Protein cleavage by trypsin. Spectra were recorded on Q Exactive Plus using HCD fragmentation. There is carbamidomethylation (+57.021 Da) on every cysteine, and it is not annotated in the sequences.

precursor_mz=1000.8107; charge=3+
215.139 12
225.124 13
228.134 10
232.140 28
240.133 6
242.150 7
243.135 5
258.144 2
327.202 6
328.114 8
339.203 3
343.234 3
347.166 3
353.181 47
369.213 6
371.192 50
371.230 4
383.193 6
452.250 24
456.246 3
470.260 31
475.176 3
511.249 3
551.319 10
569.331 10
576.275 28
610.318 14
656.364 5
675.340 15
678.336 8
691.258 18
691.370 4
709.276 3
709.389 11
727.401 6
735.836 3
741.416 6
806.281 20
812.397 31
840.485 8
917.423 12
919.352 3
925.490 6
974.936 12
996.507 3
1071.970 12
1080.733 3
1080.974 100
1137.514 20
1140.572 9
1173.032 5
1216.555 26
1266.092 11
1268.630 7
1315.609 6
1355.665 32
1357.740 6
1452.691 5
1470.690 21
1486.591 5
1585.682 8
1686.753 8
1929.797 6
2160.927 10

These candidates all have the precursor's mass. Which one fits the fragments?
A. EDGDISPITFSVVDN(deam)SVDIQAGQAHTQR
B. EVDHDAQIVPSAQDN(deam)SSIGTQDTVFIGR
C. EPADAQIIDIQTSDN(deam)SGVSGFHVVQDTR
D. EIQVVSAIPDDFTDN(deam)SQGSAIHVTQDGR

D, which is EIQVVSAIPDDFTDN(deam)SQGSAIHVTQDGR. Matched b and y ions by option: 1 for A, 1 for B, 0 for C and 30 for D.

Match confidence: very strong, 99%
Annotated peaks:
215.139 → a2
225.124 → b2-H2O
228.134 → int(QV)
232.140 → y2
240.133 → int(VSA-H2O)
242.150 → int(IQ)
243.135 → b2
258.144 → int(VSA)
327.202 → int(QVV)
328.114 → int(PDD)
347.166 → y3
353.181 → b3-H2O
369.213 → int(SAIP)
371.192 → b3
371.230 → int(VSAI)
452.250 → b4-H2O
470.260 → b4
551.319 → b5-H2O
569.331 → b5
576.275 → y5
656.364 → b6
675.340 → y6
678.336 → y13 2+
691.258 → int(PDDFTD)
709.389 → b7-H2O
727.401 → b7
735.836 → y14 2+
812.397 → y7
840.485 → b8
917.423 → y17 2+
925.490 → y8
974.936 → y18 2+
996.507 → y9
1071.970 → y20-H2O 2+
1080.974 → y20 2+
1137.514 → y21 2+
1140.572 → y11
1173.032 → y22 2+
1216.555 → y23 2+
1266.092 → y24 2+
1268.630 → y12
1315.609 → y25 2+
1355.665 → y13
1452.691 → y14-H2O
1470.690 → y14
1686.753 → y16
2160.927 → y20